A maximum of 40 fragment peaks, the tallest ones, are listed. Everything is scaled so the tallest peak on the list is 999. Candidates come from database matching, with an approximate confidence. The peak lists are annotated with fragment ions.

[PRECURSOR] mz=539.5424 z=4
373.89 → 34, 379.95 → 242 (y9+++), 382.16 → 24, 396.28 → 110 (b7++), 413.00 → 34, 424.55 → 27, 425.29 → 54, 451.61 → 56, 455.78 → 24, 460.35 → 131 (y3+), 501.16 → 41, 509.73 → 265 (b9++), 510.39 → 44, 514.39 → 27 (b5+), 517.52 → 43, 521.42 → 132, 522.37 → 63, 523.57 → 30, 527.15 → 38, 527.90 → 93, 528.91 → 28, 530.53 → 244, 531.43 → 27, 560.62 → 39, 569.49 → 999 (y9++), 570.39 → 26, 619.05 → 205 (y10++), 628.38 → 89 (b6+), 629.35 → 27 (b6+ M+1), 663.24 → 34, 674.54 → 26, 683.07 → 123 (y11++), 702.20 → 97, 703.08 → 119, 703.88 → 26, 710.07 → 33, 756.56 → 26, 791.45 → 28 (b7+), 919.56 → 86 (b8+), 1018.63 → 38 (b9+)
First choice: (+57.02)-RVGGSNYQVPVEVRPERR 0.35
Observed mass: 2154.140 Da

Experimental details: Origin (species): Staphylococcus aureus subsp. aureus str. Newman. The proteins underwent trypsin digestion. For these spectra the fragmentation method was CID. The fragment scans are low resolution (about ±0.5 m/z).